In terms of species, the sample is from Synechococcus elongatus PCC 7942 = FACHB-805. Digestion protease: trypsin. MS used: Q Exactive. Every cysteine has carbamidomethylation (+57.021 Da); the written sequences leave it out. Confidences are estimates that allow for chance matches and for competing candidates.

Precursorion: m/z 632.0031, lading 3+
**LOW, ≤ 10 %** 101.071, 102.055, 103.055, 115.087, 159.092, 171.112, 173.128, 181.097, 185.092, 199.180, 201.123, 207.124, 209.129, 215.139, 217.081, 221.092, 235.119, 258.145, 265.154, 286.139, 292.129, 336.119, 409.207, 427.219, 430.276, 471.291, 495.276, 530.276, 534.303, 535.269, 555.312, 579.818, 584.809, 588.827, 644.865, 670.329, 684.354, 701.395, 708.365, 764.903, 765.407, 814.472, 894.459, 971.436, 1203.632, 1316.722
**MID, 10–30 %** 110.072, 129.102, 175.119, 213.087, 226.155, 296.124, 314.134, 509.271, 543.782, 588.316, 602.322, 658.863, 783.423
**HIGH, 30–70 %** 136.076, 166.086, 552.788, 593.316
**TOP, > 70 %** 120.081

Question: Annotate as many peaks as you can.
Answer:
166.086 → y(1) +F
265.154 → y(2) +V
226.155 → b(2) +KP
555.312 → b(5) +TEV
684.354 → b(6) +E
783.423 → b(7) +V
509.271 → b(9)²⁺ +PH
552.788 → b(10)²⁺ +S
1203.632 → b(11) +V
602.322 → b(11)²⁺
1316.722 → b(12) +L
658.863 → b(12)²⁺
764.903 → b(14)²⁺ +PD
209.129 → b(2)-NH3
765.407 → b(7)-H2O
543.782 → b(10)-H2O²⁺
593.316 → b(11)-H2O²⁺
173.128 → internal-TV-CO
185.092 → internal-PD-CO
201.123 → internal-TV
207.124 → internal-PH-CO
213.087 → internal-PD
217.081 → internal-DT
235.119 → internal-PH
296.124 → internal-PDT-H2O
314.134 → internal-PDT
427.219 → internal-PTEV
534.303 → internal-PHSVL
102.055 → imm E
110.072 → imm H
120.081 → imm F

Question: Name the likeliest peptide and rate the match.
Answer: KPTEVEVPHSVLPDTVF
ID confidence: secure, 99%
Other contenders: -